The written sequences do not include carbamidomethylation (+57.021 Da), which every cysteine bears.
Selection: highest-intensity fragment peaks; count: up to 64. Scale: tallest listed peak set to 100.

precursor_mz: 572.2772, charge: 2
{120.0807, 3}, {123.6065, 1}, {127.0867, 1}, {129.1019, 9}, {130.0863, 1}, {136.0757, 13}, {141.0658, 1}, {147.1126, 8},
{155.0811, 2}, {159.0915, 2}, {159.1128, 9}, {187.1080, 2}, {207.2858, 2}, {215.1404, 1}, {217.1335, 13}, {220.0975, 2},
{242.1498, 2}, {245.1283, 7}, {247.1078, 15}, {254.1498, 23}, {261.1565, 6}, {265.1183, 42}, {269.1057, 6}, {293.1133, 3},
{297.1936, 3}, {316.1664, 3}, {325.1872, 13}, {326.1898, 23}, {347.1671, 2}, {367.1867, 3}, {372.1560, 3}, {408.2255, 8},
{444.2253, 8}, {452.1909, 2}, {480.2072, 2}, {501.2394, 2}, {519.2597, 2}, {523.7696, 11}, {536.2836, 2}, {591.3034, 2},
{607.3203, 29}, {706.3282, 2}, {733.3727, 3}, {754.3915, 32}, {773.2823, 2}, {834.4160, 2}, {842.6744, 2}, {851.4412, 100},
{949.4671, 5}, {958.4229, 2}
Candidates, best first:
1. EYPFAQFNK, probability 0.99
Modifications: none
Elemental formula: C55H74N12O15
Theoretical neutral mass: 1142.5397 Da
Matched intensity: 67%
Cleavages seen: 7 of 8
Neutral mass: 1142.540 Da
Explained peaks:
{120.0807, 3} = F immonium, {123.6065, 1} = unassigned, {127.0867, 1} = unassigned, {129.1019, 9} = y1-H2O, {130.0863, 1} = y1-NH3, {136.0757, 13} = Y immonium, {141.0658, 1} = unassigned, {147.1126, 8} = y1,
{155.0811, 2} = unassigned, {159.0915, 2} = unassigned, {159.1128, 9} = unassigned, {187.1080, 2} = unassigned, {207.2858, 2} = unassigned, {215.1404, 1} = unassigned, {217.1335, 13} = internal PF-CO, {220.0975, 2} = unassigned,
{242.1498, 2} = unassigned, {245.1283, 7} = internal PF, {247.1078, 15} = unassigned, {254.1498, 23} = unassigned, {261.1565, 6} = y2, {265.1183, 42} = a2, {269.1057, 6} = unassigned, {293.1133, 3} = b2,
{297.1936, 3} = unassigned, {316.1664, 3} = internal PFA, {325.1872, 13} = unassigned, {326.1898, 23} = unassigned, {347.1671, 2} = unassigned, {367.1867, 3} = unassigned, {372.1560, 3} = b3-H2O, {408.2255, 8} = y3,
{444.2253, 8} = internal PFAQ, {452.1909, 2} = unassigned, {480.2072, 2} = unassigned, {501.2394, 2} = unassigned, {519.2597, 2} = y4-NH3, {523.7696, 11} = unassigned, {536.2836, 2} = y4, {591.3034, 2} = unassigned,
{607.3203, 29} = y5, {706.3282, 2} = unassigned, {733.3727, 3} = unassigned, {754.3915, 32} = y6, {773.2823, 2} = unassigned, {834.4160, 2} = y7-NH3, {842.6744, 2} = unassigned, {851.4412, 100} = y7,
{949.4671, 5} = unassigned, {958.4229, 2} = unassigned

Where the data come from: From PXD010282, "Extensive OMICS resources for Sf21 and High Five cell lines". The study's record names Spodoptera frugiperda and Trichoplusia ni. Sample conditions: strain: High Five; material: cells; extract: tryptic peptides, high pH reversed-phase prefractionated; method: MaxQuant Andromeda peak list, HCD FTMS. Digestion was done with trypsin. Fragments with a clear isotope pattern were recalculated as singly charged ions.